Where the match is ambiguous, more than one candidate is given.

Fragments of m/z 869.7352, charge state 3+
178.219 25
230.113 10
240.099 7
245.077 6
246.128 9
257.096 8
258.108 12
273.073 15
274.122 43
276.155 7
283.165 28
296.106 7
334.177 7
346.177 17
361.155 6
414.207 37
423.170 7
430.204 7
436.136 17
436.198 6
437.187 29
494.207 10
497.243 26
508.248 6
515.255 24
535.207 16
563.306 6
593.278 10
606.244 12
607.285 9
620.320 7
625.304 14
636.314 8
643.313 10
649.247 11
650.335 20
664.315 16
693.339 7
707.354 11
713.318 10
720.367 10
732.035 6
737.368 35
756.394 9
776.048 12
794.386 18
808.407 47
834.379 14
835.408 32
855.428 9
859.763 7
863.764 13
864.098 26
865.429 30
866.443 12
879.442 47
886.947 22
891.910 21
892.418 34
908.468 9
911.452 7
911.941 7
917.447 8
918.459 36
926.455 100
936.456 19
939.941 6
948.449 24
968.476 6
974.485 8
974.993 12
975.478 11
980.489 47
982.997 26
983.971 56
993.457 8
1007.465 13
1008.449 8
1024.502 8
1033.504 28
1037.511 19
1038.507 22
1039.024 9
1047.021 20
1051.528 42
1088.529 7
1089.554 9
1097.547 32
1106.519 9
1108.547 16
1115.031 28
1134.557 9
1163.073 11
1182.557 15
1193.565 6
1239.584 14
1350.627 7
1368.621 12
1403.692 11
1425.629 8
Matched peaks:
mz,ion
980.49,y10
808.41,y8
879.44,y9
274.12,b2
1051.53,y11
737.37,y7
835.41,b7
437.19,b3
1033.50,y11-H2O
650.34,y6
1182.56,y12
1239.58,b10
1368.62,y13
230.11,internal-AAS
494.21,internal-C(cam)YVA
720.37,b6
607.29,b5
246.13,a2
1425.63,b11
276.16,y2
334.18,internal-YVA
423.17,internal-C(cam)YV
1350.63,y13-H2O
563.31,y5
Best candidate: LC(cam)YVALDFEQE(cam)MATAASSSSLEK
Match confidence: medium, 70%

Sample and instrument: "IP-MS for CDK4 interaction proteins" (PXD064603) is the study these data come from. Sample origin: Homo sapiens. Flag immunoprecipitation-mass spectrometry was used to find proteins that interact with CDK4, seeking deubiquitinases that control CDK4 stability. HEK-293T cells were transfected with Flag-tagged CDK4 or an empty Flag vector and the anti-Flag pull-downs were compared. Conditions of this sample: strain: HEK-293T; material: cells; genotype: Flag-CDK4 overexpression; treatment: anti-Flag immunoprecipitation; time: 48 h after transfection; extract: Flag M2-agarose pull-down, SDS-PAGE. The protease here was trypsin. Fragmentation by HCD; spectra measured on Orbitrap Fusion Lumos.